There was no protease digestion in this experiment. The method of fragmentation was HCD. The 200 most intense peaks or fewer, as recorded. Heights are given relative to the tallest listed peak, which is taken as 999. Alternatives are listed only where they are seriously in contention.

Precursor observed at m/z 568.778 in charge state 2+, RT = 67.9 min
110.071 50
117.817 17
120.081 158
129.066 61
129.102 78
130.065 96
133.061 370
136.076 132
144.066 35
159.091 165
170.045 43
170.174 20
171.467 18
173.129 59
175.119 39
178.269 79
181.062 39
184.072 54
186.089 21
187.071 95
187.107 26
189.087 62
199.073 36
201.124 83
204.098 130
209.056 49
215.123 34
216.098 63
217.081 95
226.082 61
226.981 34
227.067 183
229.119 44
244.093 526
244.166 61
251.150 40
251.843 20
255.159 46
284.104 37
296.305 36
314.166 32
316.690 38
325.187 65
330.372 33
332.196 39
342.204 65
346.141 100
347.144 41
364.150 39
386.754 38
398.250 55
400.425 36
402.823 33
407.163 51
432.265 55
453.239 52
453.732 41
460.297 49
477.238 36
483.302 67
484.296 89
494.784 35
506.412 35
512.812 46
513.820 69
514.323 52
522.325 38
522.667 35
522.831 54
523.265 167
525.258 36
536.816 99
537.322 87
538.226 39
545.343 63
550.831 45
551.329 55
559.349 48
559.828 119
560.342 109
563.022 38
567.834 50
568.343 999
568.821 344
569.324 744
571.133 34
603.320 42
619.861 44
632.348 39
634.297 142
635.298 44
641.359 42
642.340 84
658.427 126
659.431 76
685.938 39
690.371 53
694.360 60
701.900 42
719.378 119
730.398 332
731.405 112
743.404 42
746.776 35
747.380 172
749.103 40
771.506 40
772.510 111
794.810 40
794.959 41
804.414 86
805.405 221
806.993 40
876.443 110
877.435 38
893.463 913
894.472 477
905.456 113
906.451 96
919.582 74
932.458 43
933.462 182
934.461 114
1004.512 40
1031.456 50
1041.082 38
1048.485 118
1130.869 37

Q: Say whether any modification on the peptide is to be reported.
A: No, nothing to report.

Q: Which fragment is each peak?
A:
| m/z | ion |
|---|---|
| 204.098 | y2 |
| 730.398 | y6 |
| 893.463 | y7 |
| 244.093 | b2 |
| 407.163 | b3 |
| 634.297 | b5 |
| 747.380 | b6 |
| 933.462 | b7 |
| 186.089 | y2-H2O |
| 187.071 | y2-NH3 |
| 642.340 | y5-NH3 |
| 876.443 | y7-NH3 |
| 226.082 | b2-H2O |
| 227.067 | b2-NH3 |
| 216.098 | a2 |
| 136.076 | immonium Y |
| 159.091 | immonium W |
| 635.298 | b5 isotope |
| 731.405 | y6 isotope |
| 894.472 | y7 isotope |
| 934.461 | b7 isotope |

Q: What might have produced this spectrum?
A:
1) DQYARIWNA	almost certain

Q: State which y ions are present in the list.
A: y2, y6 and y7.